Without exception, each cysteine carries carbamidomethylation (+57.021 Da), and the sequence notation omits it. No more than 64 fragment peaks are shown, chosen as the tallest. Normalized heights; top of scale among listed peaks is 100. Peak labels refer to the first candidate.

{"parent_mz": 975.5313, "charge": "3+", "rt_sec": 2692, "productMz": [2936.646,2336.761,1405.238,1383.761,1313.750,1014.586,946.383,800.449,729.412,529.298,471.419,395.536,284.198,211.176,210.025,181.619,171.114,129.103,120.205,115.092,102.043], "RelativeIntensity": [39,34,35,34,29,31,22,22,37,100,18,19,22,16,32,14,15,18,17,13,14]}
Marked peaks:
mz,ion
129.10,y1-H2O+
284.20,int. LVA
529.30,b5+
729.41,y7+
800.45,y8+
1014.59,y10+
Putative IDs: {"LKEGTTEEQIAELVAGLQTLASLPGVEK": "low"}
Observed mass: 2923.572 Da

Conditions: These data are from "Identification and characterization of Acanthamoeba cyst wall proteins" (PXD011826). The sample was sourced from Acanthamoeba castellanii str. Neff. Conditions of this sample: strain: Neff; material: purified mature cyst walls. Proteolytic enzyme: trypsin.